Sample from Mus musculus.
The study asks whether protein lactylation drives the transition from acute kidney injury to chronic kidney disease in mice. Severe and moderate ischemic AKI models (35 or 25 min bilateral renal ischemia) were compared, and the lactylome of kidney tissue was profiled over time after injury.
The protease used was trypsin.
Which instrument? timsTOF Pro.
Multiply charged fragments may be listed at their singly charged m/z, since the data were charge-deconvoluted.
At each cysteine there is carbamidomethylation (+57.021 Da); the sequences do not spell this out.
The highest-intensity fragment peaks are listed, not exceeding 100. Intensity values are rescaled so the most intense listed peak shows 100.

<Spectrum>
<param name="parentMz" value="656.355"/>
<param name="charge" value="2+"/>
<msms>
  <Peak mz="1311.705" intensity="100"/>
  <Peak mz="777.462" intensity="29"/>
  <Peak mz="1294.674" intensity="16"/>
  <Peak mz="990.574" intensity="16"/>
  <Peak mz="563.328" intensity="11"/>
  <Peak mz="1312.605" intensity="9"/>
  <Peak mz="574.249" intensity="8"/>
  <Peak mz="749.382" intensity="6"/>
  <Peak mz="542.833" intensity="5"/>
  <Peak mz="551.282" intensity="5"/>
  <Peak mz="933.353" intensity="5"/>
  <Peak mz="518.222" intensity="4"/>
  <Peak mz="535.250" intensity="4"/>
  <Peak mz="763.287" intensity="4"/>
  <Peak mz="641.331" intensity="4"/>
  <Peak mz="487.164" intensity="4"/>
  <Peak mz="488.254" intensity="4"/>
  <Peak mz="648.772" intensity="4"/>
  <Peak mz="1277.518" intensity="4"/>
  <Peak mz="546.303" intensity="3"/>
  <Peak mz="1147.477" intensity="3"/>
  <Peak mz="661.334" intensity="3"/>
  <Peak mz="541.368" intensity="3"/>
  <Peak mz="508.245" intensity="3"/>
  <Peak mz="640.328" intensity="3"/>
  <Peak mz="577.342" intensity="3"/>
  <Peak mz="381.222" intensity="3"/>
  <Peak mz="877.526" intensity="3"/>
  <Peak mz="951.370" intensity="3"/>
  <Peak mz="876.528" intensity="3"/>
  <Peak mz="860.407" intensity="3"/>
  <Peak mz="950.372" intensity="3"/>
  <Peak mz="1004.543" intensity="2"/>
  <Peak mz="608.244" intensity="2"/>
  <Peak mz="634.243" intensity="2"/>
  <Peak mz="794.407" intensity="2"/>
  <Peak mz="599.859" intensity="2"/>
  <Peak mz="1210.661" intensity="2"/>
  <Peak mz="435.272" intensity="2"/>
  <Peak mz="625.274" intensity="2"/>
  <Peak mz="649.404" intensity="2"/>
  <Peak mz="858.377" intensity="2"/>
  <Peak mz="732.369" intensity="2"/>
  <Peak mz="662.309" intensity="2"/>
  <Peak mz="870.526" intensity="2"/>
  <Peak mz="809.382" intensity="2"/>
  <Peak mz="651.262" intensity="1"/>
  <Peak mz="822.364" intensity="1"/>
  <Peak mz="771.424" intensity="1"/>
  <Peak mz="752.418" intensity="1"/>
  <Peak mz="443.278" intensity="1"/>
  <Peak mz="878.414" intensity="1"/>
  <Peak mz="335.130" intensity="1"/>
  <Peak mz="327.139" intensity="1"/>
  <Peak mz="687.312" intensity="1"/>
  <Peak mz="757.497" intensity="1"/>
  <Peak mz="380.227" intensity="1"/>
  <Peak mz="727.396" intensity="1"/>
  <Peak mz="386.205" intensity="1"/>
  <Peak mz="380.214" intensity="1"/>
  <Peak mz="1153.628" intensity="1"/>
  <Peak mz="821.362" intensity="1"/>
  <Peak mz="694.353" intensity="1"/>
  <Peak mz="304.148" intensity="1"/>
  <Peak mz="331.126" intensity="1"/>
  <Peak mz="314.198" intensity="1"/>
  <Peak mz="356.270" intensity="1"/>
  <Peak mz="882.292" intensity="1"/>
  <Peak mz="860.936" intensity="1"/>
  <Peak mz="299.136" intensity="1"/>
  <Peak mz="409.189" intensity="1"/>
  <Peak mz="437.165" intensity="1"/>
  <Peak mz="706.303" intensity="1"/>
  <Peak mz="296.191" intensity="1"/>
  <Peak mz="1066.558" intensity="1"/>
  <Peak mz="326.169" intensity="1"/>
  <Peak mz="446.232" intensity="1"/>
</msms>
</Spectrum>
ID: TGYNVK[hydroxyisobutyryl]QLFR
Reliability: 0.90
Theoretical neutral mass: 1310.6983 Da; Bonds covered: 7 of 9; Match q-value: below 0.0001; Source protein: Ras-related protein Rab-6B (Rab6b, P61294); Observed mass: 1310.695 Da; Stretches of unproven order: L8-R10
Peak identities: precursor = 1311.705, y5 = 777.462, y7 = 990.574, y4 = 563.328, b6 = 749.382, b5-NH3 = 518.222, b5 = 535.250, y4-NH3 = 546.303, y6 M+1 = 877.526, y6 = 876.528, b7-NH3 = 860.407, y9 = 1210.661, y3 = 435.272, y8 = 1153.628